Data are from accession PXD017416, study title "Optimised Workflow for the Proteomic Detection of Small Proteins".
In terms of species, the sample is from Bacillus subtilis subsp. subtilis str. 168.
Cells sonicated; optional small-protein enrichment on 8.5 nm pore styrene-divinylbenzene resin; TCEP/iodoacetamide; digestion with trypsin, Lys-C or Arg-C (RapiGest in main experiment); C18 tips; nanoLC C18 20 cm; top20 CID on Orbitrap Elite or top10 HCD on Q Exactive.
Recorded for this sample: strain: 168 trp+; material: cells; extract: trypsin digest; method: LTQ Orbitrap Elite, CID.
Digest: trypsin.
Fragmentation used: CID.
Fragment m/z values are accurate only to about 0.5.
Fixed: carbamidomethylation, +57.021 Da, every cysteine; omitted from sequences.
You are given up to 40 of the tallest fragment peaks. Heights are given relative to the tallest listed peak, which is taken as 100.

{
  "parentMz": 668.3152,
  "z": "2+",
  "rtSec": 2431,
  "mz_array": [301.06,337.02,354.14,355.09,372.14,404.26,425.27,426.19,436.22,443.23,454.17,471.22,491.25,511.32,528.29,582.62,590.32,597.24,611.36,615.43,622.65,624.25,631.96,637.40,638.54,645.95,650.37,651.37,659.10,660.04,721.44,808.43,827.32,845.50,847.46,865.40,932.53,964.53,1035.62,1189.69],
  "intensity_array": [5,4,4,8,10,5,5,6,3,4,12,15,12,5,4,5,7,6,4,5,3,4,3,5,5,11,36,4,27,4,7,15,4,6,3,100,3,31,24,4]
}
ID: NGEAVGSMVSAGEK (prob. 0.99)
Mods: none
Chemical formula: C53H90N16O22S
Calculated monoisotopic mass: 1334.6136 Da
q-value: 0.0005
From protein: Phosphotransferase enzyme IIA component PtsA (ptsA, P50829)
Cleavage: one end was not made by the enzyme
Order not fixed by the main ion series: G2-E3, A11-E13
Identified fragments:
865.40 y9+
964.53 y10+
659.10 p-H2O++
1035.62 y11+
471.22 b5+
808.43 y8+
454.17 b5-NH3+
491.25 y5+
372.14 b4+
355.09 b4-NH3+
590.32 y6+
721.44 y7+
597.24 b7-H2O+
845.50 b9+
615.43 b7+
301.06 b3+
511.32 b6-NH3+
404.26 y4+
443.23 a5+
1189.69 b13+
827.32 b9-H2O+
528.29 b6+
354.14 b4-H2O+
611.36 y13++
932.53 b10+
847.46 y9-H2O+